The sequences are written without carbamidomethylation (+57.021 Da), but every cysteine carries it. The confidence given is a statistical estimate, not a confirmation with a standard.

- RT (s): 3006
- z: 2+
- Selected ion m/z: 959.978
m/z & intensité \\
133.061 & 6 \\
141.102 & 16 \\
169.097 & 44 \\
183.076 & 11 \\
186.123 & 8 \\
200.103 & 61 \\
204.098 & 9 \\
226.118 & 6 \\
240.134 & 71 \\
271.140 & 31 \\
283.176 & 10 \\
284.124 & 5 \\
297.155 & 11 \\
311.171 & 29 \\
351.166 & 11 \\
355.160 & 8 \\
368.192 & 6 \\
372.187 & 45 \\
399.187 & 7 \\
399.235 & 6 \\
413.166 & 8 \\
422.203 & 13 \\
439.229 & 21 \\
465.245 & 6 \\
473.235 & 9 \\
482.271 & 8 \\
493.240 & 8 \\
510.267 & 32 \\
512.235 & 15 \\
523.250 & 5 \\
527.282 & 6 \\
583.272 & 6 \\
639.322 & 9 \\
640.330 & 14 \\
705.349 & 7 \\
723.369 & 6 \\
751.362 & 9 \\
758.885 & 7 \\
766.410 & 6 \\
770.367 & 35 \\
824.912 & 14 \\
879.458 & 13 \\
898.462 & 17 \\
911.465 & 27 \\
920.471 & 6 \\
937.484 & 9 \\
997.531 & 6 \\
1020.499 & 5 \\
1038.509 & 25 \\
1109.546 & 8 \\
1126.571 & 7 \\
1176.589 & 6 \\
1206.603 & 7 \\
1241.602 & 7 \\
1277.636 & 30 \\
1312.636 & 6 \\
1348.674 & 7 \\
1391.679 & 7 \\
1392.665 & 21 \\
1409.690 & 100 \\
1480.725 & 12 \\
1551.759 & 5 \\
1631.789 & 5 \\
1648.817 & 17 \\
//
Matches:
- AQAPAAPADEVKPAETPAAN (99%)
Theoretical neutral mass: 1917.9432 Da
Share of listed intensity explained: 78%
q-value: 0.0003
Protein: Brain acid soluble protein 1 (BASP1, P80724)
Residues: 199-218
Species: Bos taurus
Observed mass: 1917.941 Da
Residues whose order the peaks leave open: A1-Q2, P13-E15, P17-A18
Fragment annotation: [(133.06, "y1"), (141.10, "int. AP-28"), (169.10, "int. AP"), (183.08, "b2-17"), (200.10, "b2"), (204.10, "y2"), (240.13, "int. APA"), (271.14, "b3"), (284.12, "int. PAD"), (297.16, "int. QAP"), (311.17, "int. APAA"), (351.17, "b4-17"), (355.16, "y4-17"), (368.19, "b4"), (372.19, "y4"), (399.19, "int. PAET"), (413.17, "int. PADE"), (422.20, "b5-17"), (439.23, "b5"), (473.24, "y5"), (482.27, "a6"), (493.24, "b6-17"), (510.27, "b6"), (512.24, "int. PADEV"), (523.25, "int. PAAPAD"), (640.33, "int. PADEVK"), (705.35, "y14^2+"), (770.37, "y8"), (824.91, "y17^2+"), (898.46, "y9"), (997.53, "y10"), (1109.55, "y11-17"), (1126.57, "y11"), (1241.60, "y12"), (1312.64, "y13"), (1391.68, "y14-18"), (1392.67, "y14-17"), (1409.69, "y14"), (1480.73, "y15"), (1551.76, "y16"), (1631.79, "y17-17"), (1648.82, "y17")]

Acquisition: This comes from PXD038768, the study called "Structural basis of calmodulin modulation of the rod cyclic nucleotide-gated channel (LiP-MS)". Organism of origin: Bos taurus. Sample details: material: rod outer segment membranes. Protease: trypsin. How were the spectra acquired? On Orbitrap Exploris 480, using HCD.